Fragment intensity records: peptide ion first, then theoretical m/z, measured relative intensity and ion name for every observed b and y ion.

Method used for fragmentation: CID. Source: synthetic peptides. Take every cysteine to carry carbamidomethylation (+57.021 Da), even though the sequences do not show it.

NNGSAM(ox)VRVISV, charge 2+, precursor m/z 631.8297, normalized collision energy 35
-----
205.118 227 y2
229.093 62 b2
286.115 33 b3
318.202 47 y3
336.724 3 y6(2+)
373.147 31 b4
410.241 29 y7(2+)
417.271 41 y4
423.698 38 b8(2+)
444.184 17 b5
473.232 358 b9(2+)
489.276 12 y9(2+)
517.787 35 y10(2+)
529.774 824 b10(2+)
573.290 999 b11(2+)
573.372 999 y5
574.808 131 y11(2+)
591.219 66 b6
672.440 152 y6
690.288 94 b7
819.476 100 y7
846.389 107 b8
890.513 130 y8
945.457 288 b9
977.545 69 y9
1034.566 168 y10
1058.541 514 b10
1145.573 10 b11
-----

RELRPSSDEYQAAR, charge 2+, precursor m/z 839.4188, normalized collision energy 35
-----
246.156 1 y2
286.151 35 b2
317.193 10 y3
399.235 11 b3
426.696 1 y7(2+)
445.252 9 y4
471.244 46 b8(2+)
535.765 11 b9(2+)
555.336 73 b4
562.254 5 y10(2+)
608.315 152 y5
617.297 3 b10(2+)
652.389 5 b5
681.326 5 b11(2+)
696.847 131 y12(2+)
716.844 8 b12(2+)
737.358 668 y6
739.421 27 b6
752.363 380 b13(2+)
761.368 999 y13(2+)
826.453 25 b7
852.385 22 y7
939.417 12 y8
941.480 394 b8
1026.449 4 y9
1070.522 23 b9
1123.501 132 y10
1233.586 3 b10
1279.603 3 y11
1361.644 10 b11
1392.687 61 y12
1432.682 1 b12
1503.719 45 b13
1521.729 22 y13
-----

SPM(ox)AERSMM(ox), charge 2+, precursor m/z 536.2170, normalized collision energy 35
-----
166.053 248 y1
185.092 68 b2
297.094 118 y2
332.127 88 b3
335.138 16 y5(2+)
344.658 7 b6(2+)
384.126 105 y3
388.174 38 b7(2+)
403.165 190 b4
444.175 999 y7(2+)
453.694 183 b8(2+)
492.701 991 y8(2+)
540.227 43 y4
-----

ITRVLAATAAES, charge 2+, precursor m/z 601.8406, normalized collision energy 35
-----
215.139 1 b2
235.092 50 y2
306.130 32 y3
363.237 1 b7(2+)
371.240 19 b3
377.167 52 y4
413.761 13 b8(2+)
449.279 114 b9(2+)
470.309 21 b4
478.214 154 y5
484.798 242 b10(2+)
494.775 2 y10(2+)
545.299 3 y11(2+)
549.251 999 y6
549.319 999 b11(2+)
583.393 171 b5
620.289 60 y7
654.430 130 b6
725.467 274 b7
733.373 13 y8
826.515 204 b8
832.441 11 y9
897.552 219 b9
968.589 307 b10
988.542 8 y10
1089.590 1 y11
1097.631 8 b11
-----

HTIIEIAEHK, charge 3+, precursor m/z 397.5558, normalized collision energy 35
-----
120.061 20 b2(2+)
147.113 153 y1
207.111 4 y3(2+)
233.145 27 b4(2+)
239.114 140 b2
242.629 218 y4(2+)
284.172 177 y2
297.666 105 b5(2+)
299.171 545 y5(2+)
352.198 306 b3
354.208 302 b6(2+)
363.693 113 y6(2+)
389.727 191 b7(2+)
413.214 171 y3
420.235 63 y7(2+)
454.248 30 b8(2+)
465.282 684 b4
476.777 73 y8(2+)
484.251 999 y4
522.777 297 b9(2+)
527.301 180 y9(2+)
594.325 838 b5
597.336 442 y5
707.409 111 b6
726.378 103 y6
778.446 15 b7
839.462 9 y7
907.488 22 b8
-----

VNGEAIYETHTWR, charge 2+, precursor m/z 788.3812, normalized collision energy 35
-----
271.140 6 b3
361.198 93 y2
400.183 36 b4
415.201 17 y6(2+)
462.246 161 y3
471.220 30 b5
496.733 38 y7(2+)
553.275 28 y8(2+)
584.304 67 b6
588.793 66 y9(2+)
599.305 268 y4
608.286 6 b11(2+)
653.315 63 y10(2+)
681.826 386 y11(2+)
700.353 399 y5
701.325 91 b12(2+)
738.847 151 y12(2+)
747.367 93 b7
829.395 300 y6
876.410 38 b8
977.457 19 b9
992.458 999 y7
1105.542 339 y8
1114.516 102 b10
1176.580 192 y9
1215.564 70 b11
1305.622 13 y10
1362.644 63 y11
1401.643 58 b12
-----

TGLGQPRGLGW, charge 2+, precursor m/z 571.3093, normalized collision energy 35
-----
205.097 31 y1
262.119 101 y2
272.160 93 b3
294.666 1 y5(2+)
329.182 37 b4
343.193 4 y6(2+)
375.203 8 y3
384.212 8 b8(2+)
407.222 8 y7(2+)
432.224 25 y4
435.733 14 y8(2+)
457.241 242 b5
469.264 45 b10(2+)
492.275 165 y9(2+)
520.785 50 y10(2+)
554.293 26 b6
588.325 14 y5
685.378 999 y6
710.394 45 b7
767.416 14 b8
813.437 94 y7
870.458 383 y8
880.500 198 b9
937.521 91 b10
983.542 21 y9
1040.564 3 y10
-----

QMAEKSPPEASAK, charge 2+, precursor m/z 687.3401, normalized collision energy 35
-----
218.150 32 y2
260.106 62 b2
305.182 159 y3
331.143 67 b3
376.219 199 y4
457.751 149 y9(2+)
460.186 152 b4
505.262 11 y5
535.253 56 b10(2+)
557.791 322 y11(2+)
578.769 42 b11(2+)
588.281 163 b5
602.314 79 y6
614.287 203 b12(2+)
623.311 191 y12(2+)
675.313 88 b6
699.367 999 y7
772.366 33 b7
786.399 922 y8
914.494 405 y9
998.461 125 b9
1043.537 179 y10
1069.498 60 b10
1114.574 270 y11
1156.530 19 b11
1227.567 118 b12
-----